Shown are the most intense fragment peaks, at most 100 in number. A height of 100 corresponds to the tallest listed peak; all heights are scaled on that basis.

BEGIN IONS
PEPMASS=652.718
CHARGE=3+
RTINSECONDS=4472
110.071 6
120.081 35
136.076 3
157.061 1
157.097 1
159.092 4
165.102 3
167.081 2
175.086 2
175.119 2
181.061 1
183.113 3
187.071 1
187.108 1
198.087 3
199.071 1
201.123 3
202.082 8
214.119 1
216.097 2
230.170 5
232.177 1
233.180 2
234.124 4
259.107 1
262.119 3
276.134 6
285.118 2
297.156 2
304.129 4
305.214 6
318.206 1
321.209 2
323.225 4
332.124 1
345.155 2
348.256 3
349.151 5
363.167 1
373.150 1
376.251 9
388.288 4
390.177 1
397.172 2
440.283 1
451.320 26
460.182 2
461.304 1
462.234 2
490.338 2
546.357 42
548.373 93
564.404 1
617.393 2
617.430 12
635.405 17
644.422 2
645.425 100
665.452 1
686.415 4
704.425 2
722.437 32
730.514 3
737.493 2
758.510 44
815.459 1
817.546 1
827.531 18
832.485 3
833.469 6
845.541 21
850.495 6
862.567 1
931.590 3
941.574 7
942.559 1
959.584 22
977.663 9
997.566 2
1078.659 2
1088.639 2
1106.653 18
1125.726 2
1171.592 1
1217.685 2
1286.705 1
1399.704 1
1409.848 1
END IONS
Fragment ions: 120.081 imm(F) | 157.097 int(GV) | 183.113 int(IS-H2O) | 198.087 int(QS-H2O) | 201.123 int(IS) | 202.082 int(SN) | 216.097 int(QS) | 234.124 int(NF-CO) | 262.119 int(NF) | 276.134 int(FQ) | 305.214 cleaved tag | 318.206 y3²⁺ | 345.155 int(FQS-H2O) | 348.256 a1 | 349.151 int(SNF) | 363.167 int(FQS) | 376.251 b1 | 390.177 int(NFQ) | 451.320 y1 | 462.234 int(ISNF) | 546.357 b3 | 548.373 y2 | 617.393 y3-H2O | 617.430 a4 | 635.405 y3 | 645.425 b4 | 704.425 y4-H2O | 722.437 y4 | 730.514 a5 | 758.510 b5 | 817.546 a6 | 827.531 b6-H2O | 832.485 y5-H2O | 833.469 y5-NH3 | 845.541 b6 | 850.495 y5 | 931.590 a7 | 941.574 b7-H2O | 942.559 b7-NH3 | 959.584 b7 | 997.566 y6 | 1078.659 a8 | 1088.639 b8-H2O | 1106.653 b8 | 1217.685 b9-NH3
Proposed peptides:
  (tmtpro)-ALGVISNFQSSPK(tmtpro): 0.99
Modifications: a TMTpro tag on the N-terminus and a TMTpro tag on K13; Chemical formula: C76[13C]14H148N18[15N]4O25; Theoretical neutral mass: 1955.1337 Da; Cleavages seen: 11 of 12; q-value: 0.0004; Organism: Rattus norvegicus; Order not shown by the fragments: L2-G3

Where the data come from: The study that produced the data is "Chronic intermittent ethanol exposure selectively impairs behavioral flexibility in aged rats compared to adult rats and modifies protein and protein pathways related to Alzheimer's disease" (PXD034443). The sample comes from Rattus norvegicus. Recorded for this sample: material: hippocampus; time: young adult (8 weeks old at start); tmt mix: ethanol gavage and water gavage rats; fraction: 19. Cleaved with trypsin. Measurements were performed with Q Exactive HF as the instrument.